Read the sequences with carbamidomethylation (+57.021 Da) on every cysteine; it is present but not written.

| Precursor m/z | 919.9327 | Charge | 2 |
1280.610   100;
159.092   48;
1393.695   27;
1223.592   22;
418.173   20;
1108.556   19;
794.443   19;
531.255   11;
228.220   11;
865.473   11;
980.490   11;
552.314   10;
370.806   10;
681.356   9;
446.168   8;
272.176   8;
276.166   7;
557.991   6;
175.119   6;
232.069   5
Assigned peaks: 175.119 is y1, 276.166 is y2, 552.314 is y4, 681.356 is y5, 794.443 is y6, 865.473 is y7, 1108.556 is y9, 1223.592 is y10, 1280.610 is y11, 1393.695 is y12, 446.168 is b4, 418.173 is a4, 159.092 is Imm-W
Top hit: GSDWLGDQDAIEYLTR
Conf.: 99%
Elemental formula: C80H119N21O29 | Calculated monoisotopic mass: 1837.8483 Da | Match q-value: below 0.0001 | From protein: Succinate dehydrogenase flavoprotein subunit (CCNA_03642, A0A0H3CCQ9) | Protein's organism: Caulobacter vibrioides | Residues whose order the peaks leave open: G1-W4, Q8-D9, Y13-L14

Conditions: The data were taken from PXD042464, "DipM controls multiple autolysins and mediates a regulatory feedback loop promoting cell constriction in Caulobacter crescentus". Sample organism: Caulobacter vibrioides. Experimental condition: strain: NA1000 derivative; material: cells; extract: anti-FLAG co-immunoprecipitation after formaldehyde crosslinking. The proteins had been digested by trypsin. Instrument and fragmentation method: Q Exactive Plus, HCD.